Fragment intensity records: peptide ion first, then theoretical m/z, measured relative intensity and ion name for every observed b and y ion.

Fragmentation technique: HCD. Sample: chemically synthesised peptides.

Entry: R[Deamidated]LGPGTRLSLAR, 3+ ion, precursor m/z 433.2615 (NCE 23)
271.176:10 [b2]
437.267:40 [y8++]
485.793:210 [y9++]
514.304:1000 [y10++]
570.846:140 [y11++]

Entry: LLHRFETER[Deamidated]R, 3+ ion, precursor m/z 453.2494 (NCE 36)
175.119:1000 [y1]
227.175:50 [b2]
332.204:230 [y2]
364.234:20 [b3]
461.247:40 [y3]
497.757:140 [y7++]
513.772:20 [b8++]
562.294:100 [y4]
566.286:600 [y8++]
592.315:30 [b9++]
622.828:230 [y9++]
691.337:40 [y5]
838.405:70 [y6]

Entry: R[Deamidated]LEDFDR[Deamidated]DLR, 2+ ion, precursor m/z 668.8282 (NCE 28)
175.119:230 [y1]
288.203:900 [y2]
403.230:450 [y3]
560.315:140 [y4]
675.342:260 [y5]
822.410:670 [y6]
937.437:850 [y7]
1049.453:470 [b8]
1066.480:1000 [y8]

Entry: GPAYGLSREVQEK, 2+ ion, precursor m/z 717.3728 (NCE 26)
147.113:790 [y1]
155.081:360 [b2]
226.119:580 [b3]
276.155:920 [y2]
389.182:340 [b4]
404.214:560 [y3]
446.203:80 [b5]
503.282:450 [y4]
523.285:210 [y9++]
559.287:240 [b6]
579.799:360 [b11++]
604.817:950 [y10++]
632.325:130 [y5]
640.336:350 [y11++]
644.320:830 [b12++]
688.862:400 [y12++]
788.426:50 [y6]
802.421:200 [b8]
875.458:510 [y7]
931.463:430 [b9]
988.542:260 [y8]
1030.532:840 [b10]
1045.564:1000 [y9]
1158.590:890 [b11]
1208.627:340 [y10]
1279.664:280 [y11]
1287.633:850 [b12]